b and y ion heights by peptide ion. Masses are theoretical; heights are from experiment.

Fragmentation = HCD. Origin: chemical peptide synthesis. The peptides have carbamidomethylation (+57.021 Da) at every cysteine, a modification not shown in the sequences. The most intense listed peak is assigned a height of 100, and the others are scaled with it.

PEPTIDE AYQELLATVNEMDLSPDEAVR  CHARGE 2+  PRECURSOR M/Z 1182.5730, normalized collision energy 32
Mz 1375.616 Int 100.0 = y12
Mz 1646.769 Int 87.6 = y15
Mz 1575.732 Int 75.2 = y14
Mz 686.347 Int 73.4 = y6
Mz 773.379 Int 62.5 = y7
Mz 886.463 Int 57.8 = y8
Mz 1474.684 Int 49.5 = y13
Mz 492.209 Int 48.7 = b4
Mz 605.293 Int 47.1 = b5
Mz 474.267 Int 43.0 = y4
Mz 1759.853 Int 36.7 = y16
Mz 1132.530 Int 30.9 = y10
Mz 1001.490 Int 28.5 = y9
Mz 1001.494 Int 28.5 = y18²⁺
Mz 175.119 Int 28.4 = y1
Mz 363.166 Int 26.4 = b3
Mz 718.377 Int 25.4 = b6
Mz 1261.573 Int 22.2 = y11
Mz 345.224 Int 18.7 = y3
Mz 789.414 Int 14.3 = b7
Mz 235.108 Int 8.4 = b2
Mz 1872.937 Int 7.2 = y17
Mz 274.187 Int 5.7 = y2
Mz 589.294 Int 5.4 = y5
Mz 989.530 Int 3.5 = b9
Mz 890.462 Int 3.4 = b8
Mz 688.312 Int 3.3 = y12²⁺

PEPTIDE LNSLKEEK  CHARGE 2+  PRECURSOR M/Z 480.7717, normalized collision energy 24
Mz 733.409 Int 100.0 = y6
Mz 276.155 Int 76.0 = y2
Mz 424.230 Int 45.0 = y7²⁺
Mz 685.388 Int 34.7 = b6
Mz 147.113 Int 31.7 = y1
Mz 228.134 Int 31.6 = b2
Mz 646.377 Int 31.2 = y5

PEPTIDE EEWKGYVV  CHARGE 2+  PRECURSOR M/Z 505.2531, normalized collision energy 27
Mz 118.086 Int 100.0 = y1
Mz 793.352 Int 32.9 = b6
Mz 217.155 Int 30.7 = y2
Mz 751.414 Int 27.0 = y6
Mz 892.420 Int 20.5 = b7

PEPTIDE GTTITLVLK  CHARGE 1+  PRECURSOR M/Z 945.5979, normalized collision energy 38
Mz 260.197 Int 100.0 = y2
Mz 147.113 Int 67.4 = y1
Mz 474.256 Int 65.8 = b5
Mz 359.265 Int 49.7 = y3
Mz 373.208 Int 34.9 = b4
Mz 260.124 Int 31.2 = b3
Mz 472.349 Int 28.0 = y4
Mz 573.397 Int 26.1 = y5
Mz 587.340 Int 17.0 = b6
Mz 159.076 Int 13.9 = b2
Mz 686.408 Int 6.8 = b7

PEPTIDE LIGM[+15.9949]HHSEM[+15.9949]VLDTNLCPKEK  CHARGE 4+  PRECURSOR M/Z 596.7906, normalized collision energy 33
Mz 501.303 Int 100.0 = y4
Mz 661.334 Int 58.0 = y5
Mz 534.734 Int 44.2 = b9²⁺
Mz 147.113 Int 37.8 = y1
Mz 584.268 Int 37.8 = b10²⁺
Mz 1104.535 Int 34.7 = y9
Mz 698.323 Int 28.1 = b12²⁺
Mz 774.418 Int 27.9 = y6
Mz 227.175 Int 22.2 = b2
Mz 989.508 Int 21.9 = y8
Mz 552.771 Int 20.4 = y9²⁺
Mz 276.155 Int 18.1 = y2
Mz 495.258 Int 17.1 = y8²⁺
Mz 888.461 Int 16.2 = y7
Mz 609.313 Int 12.9 = y10²⁺
Mz 805.869 Int 12.1 = b14²⁺
Mz 640.810 Int 11.1 = b11²⁺
Mz 251.155 Int 6.9 = y4²⁺
Mz 461.216 Int 6.6 = b8²⁺
Mz 575.276 Int 6.0 = b15³⁺
Mz 1217.620 Int 5.9 = y10
Mz 719.996 Int 4.6 = y18³⁺
Mz 404.250 Int 4.5 = y3
Mz 748.847 Int 4.5 = b13²⁺
Mz 331.171 Int 4.3 = y5²⁺
Mz 387.713 Int 3.2 = y6²⁺

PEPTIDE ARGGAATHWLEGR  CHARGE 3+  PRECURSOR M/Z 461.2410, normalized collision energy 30
Mz 660.346 Int 100.0 = y5
Mz 585.310 Int 63.9 = b7
Mz 474.267 Int 58.1 = y4
Mz 361.688 Int 35.9 = b8²⁺
Mz 232.140 Int 24.5 = y2
Mz 722.369 Int 23.7 = b8
Mz 361.183 Int 20.8 = y3
Mz 399.206 Int 19.2 = y6²⁺
Mz 484.263 Int 15.3 = b6
Mz 454.728 Int 12.5 = b9²⁺
Mz 207.116 Int 7.9 = b5²⁺
Mz 797.405 Int 6.7 = y6
Mz 175.119 Int 5.7 = y1
Mz 511.270 Int 4.5 = b10²⁺
Mz 413.226 Int 4.1 = b5
Mz 575.791 Int 2.5 = b11²⁺
Mz 330.677 Int 2.2 = y5²⁺

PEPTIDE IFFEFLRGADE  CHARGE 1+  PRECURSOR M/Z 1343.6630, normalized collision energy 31
Mz 1196.610 Int 100.0 = b10
Mz 953.524 Int 23.1 = b7
Mz 807.400 Int 19.1 = y7
Mz 537.271 Int 15.1 = b4
Mz 684.339 Int 12.6 = b5
Mz 261.160 Int 10.0 = b2
Mz 660.331 Int 6.7 = y6
Mz 408.228 Int 6.3 = b3
Mz 797.423 Int 5.0 = b6
Mz 547.247 Int 4.8 = y5
Mz 1081.583 Int 3.8 = b9
Mz 1083.510 Int 3.2 = y9
Mz 1010.546 Int 2.5 = b8

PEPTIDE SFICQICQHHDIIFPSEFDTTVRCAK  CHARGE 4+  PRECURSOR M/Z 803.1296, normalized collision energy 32
Mz 235.108 Int 100.0 = b2
Mz 705.838 Int 64.2 = y12²⁺
Mz 1410.668 Int 35.4 = y12
Mz 779.372 Int 31.7 = y13²⁺
Mz 835.445 Int 26.7 = y7
Mz 950.472 Int 26.4 = y8
Mz 147.113 Int 23.1 = y1
Mz 859.723 Int 20.7 = b21³⁺
Mz 348.192 Int 20.7 = b3
Mz 1097.541 Int 20.1 = y9
Mz 418.226 Int 19.3 = y7²⁺
Mz 1018.499 Int 13.4 = y17²⁺
Mz 900.421 Int 12.0 = b14²⁺
Mz 549.274 Int 11.9 = y9²⁺
Mz 534.282 Int 10.9 = y4
Mz 1557.737 Int 10.3 = y13
Mz 749.365 Int 10.0 = b6
Mz 901.432 Int 10.0 = y22³⁺
Mz 508.222 Int 9.4 = b4
Mz 954.776 Int 9.1 = y23³⁺
Mz 826.887 Int 9.0 = b13²⁺
Mz 734.398 Int 8.5 = y6
Mz 633.350 Int 7.9 = y5
Mz 858.746 Int 7.9 = y21³⁺
Mz 892.456 Int 7.5 = y15²⁺
Mz 378.181 Int 7.2 = y3
Mz 713.803 Int 6.9 = b11²⁺
Mz 636.281 Int 6.9 = b5
Mz 821.051 Int 6.7 = y20³⁺
Mz 475.740 Int 6.6 = y8²⁺
Mz 613.795 Int 6.1 = y10²⁺

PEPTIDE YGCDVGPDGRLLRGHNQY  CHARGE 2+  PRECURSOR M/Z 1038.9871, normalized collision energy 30
Mz 791.416 Int 100.0 = y14²⁺
Mz 607.331 Int 66.9 = y10²⁺
Mz 957.455 Int 28.0 = y17²⁺
Mz 1213.655 Int 25.9 = y10
Mz 864.319 Int 12.1 = b8
Mz 948.450 Int 8.0 = b17²⁺
Mz 496.150 Int 6.5 = b4
Mz 741.882 Int 6.3 = y13²⁺
Mz 848.929 Int 5.9 = y15²⁺
Mz 1000.532 Int 4.2 = y8
Mz 595.218 Int 4.1 = b5
Mz 713.371 Int 3.9 = y12²⁺
Mz 561.242 Int 3.8 = y4
Mz 618.263 Int 3.5 = y5
Mz 928.945 Int 3.0 = y16²⁺

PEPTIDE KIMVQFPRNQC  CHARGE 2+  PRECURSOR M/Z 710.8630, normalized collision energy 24
Mz 674.304 Int 100.0 = y5
Mz 1179.540 Int 87.1 = y9
Mz 821.372 Int 72.1 = y6
Mz 949.431 Int 68.6 = y7
Mz 1048.499 Int 43.8 = y8
Mz 747.422 Int 42.8 = b6
Mz 621.842 Int 38.9 = b10²⁺
Mz 472.295 Int 31.9 = b4
Mz 1292.624 Int 29.8 = y10
Mz 242.186 Int 27.4 = b2
Mz 373.227 Int 23.5 = b3
Mz 600.354 Int 22.9 = b5
Mz 179.048 Int 17.9 = y1
Mz 646.816 Int 11.1 = y10²⁺
Mz 590.273 Int 9.8 = y9²⁺
Mz 577.251 Int 7.7 = y4
Mz 475.219 Int 3.7 = y7²⁺
Mz 1242.678 Int 3.4 = b10
Mz 307.107 Int 3.4 = y2
Mz 421.150 Int 3.3 = y3
Mz 1114.619 Int 3.1 = b9
Mz 844.475 Int 3.0 = b7
Mz 524.753 Int 2.5 = y8²⁺
Mz 1000.576 Int 2.1 = b8

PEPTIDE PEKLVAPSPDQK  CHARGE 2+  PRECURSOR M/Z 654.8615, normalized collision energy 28
Mz 671.336 Int 100.0 = y6
Mz 742.373 Int 98.3 = y7
Mz 841.441 Int 73.8 = y8
Mz 638.387 Int 62.4 = b6
Mz 468.282 Int 59.6 = b4
Mz 567.350 Int 53.9 = b5
Mz 355.198 Int 47.4 = b3
Mz 541.814 Int 43.7 = y10²⁺
Mz 954.525 Int 42.6 = y9
Mz 275.171 Int 33.4 = y2
Mz 227.103 Int 30.5 = b2
Mz 1034.552 Int 27.8 = b10
Mz 487.251 Int 25.0 = y4
Mz 1082.620 Int 15.6 = y10
Mz 606.335 Int 9.8 = y11²⁺
Mz 822.472 Int 8.5 = b8
Mz 147.113 Int 8.1 = y1
Mz 1162.610 Int 5.9 = b11
Mz 581.809 Int 3.0 = b11²⁺
Mz 735.440 Int 2.5 = b7
Mz 1211.663 Int 2.4 = y11